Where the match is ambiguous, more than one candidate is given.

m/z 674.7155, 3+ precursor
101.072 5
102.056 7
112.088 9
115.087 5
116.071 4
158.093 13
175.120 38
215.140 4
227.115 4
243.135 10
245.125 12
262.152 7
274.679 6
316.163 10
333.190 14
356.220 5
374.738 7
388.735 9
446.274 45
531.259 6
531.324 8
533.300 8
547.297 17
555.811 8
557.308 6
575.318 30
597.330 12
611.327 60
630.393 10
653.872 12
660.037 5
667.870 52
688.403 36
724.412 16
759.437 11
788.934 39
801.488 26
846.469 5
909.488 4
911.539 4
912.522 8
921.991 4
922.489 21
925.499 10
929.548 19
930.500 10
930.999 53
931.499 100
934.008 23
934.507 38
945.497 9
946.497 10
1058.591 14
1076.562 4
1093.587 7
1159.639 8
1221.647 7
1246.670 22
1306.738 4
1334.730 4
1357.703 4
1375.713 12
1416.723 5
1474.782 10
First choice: (+304.21)-SRVESTEQLIEIASR - 0.99
Chemical formula: C79[13C]7H149N23[15N]2O30
Calculated mass: 2021.1078 Da
Intensity explained: 64%
Protein match: Laminin subunit gamma-1 (Lamc1, P02468)
Location: 1134-1148
Species: Mus musculus
Observed mass: 2021.125 Da
Residues whose order the peaks leave open: S1-R2
Peak identities:
- 101.07: Q immonium
- 102.06: E immonium
- 112.09: R-NH3 immonium
- 158.09: y1-NH3
- 175.12: y1
- 215.14: int. IE-CO
- 243.14: int. IE
- 245.13: y2-NH3
- 262.15: y2
- 274.68: b2^2
- 316.16: y3-NH3
- 333.19: y3
- 356.22: int. LIE
- 388.74: b4^2
- 446.27: y4
- 531.32: b2-NH3
- 547.30: b7^2
- 557.31: y5-H2O
- 575.32: y5
- 611.33: b8^2
- 630.39: b3-NH3
- 667.87: b9^2
- 688.40: y6
- 724.41: b10^2
- 759.44: b4-NH3
- 788.93: b11^2
- 801.49: y7
- 846.47: b5-NH3
- 911.54: y8-H2O
- 912.52: y8-NH3
- 929.55: y8
- 1058.59: y9
- 1076.56: b7-NH3
- 1093.59: b7
- 1159.64: y10
- 1221.65: b8
- 1246.67: y11
- 1306.74: a9
- 1334.73: b9
- 1357.70: y12-H2O
- 1375.71: y12
- 1474.78: y13

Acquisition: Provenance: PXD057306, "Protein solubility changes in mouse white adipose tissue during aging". The sample under study is from Mus musculus. Tissue fractions run on short SDS gels, in-gel trypsin digestion, 18-plex TMT labeling, pooling, basic pH reverse phase fractionation; nano C18 90 min gradient, Q Exactive HF data-dependent HCD MS/MS. Sample conditions: run type: fraction series; material: white adipose tissue; fraction: basic pH reverse phase fraction 26. Digestion protease: trypsin. Run on Q Exactive HF, fragmented with HCD.